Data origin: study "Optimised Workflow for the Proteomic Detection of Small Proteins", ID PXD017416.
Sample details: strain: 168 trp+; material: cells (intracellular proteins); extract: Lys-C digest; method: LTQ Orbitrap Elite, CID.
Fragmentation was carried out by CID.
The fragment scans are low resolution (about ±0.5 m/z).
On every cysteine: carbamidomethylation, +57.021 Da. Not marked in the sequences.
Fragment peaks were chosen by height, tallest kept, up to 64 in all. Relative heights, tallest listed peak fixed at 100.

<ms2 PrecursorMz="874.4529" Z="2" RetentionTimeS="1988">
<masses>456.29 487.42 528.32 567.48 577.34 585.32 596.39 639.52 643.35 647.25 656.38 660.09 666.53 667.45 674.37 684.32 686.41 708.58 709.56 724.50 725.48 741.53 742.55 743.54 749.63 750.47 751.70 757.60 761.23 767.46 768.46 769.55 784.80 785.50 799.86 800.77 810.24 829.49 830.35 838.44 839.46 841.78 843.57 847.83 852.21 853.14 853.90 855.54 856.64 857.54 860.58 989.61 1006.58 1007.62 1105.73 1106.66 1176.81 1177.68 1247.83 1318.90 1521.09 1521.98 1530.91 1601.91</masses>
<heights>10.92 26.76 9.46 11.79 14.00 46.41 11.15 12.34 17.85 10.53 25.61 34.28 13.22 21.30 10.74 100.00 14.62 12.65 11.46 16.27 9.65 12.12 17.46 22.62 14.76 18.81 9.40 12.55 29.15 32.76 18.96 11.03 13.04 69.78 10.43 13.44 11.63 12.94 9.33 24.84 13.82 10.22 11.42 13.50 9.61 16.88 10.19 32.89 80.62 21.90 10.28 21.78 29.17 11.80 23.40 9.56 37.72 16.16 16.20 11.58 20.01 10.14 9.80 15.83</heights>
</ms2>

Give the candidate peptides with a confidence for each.
VQSDAAAVQEFDRLAK
ID confidence: 0.99

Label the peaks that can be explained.
487.42: y4, 643.35: b7, 660.09: y12 2+, 724.50: b8-H2O, 742.55: b8, 749.63: y6, 761.23: y14 2+, 860.58: y7-H2O, 989.61: y8-NH3, 1006.58: y8, 1007.62: y8 isotope, 1105.73: y9, 1106.66: y9 isotope, 1176.81: y10, 1177.68: y10 isotope, 1247.83: y11, 1318.90: y12, 1521.09: y14, 1521.98: y14 isotope, 1530.91: b14, 1601.91: b15

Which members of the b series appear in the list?
b7, b8, b14 and b15.

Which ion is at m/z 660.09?
Identity of m/z 660.09: y12 2+ - the last 12 residues (AAAVQEFDRLAK), charge 2+.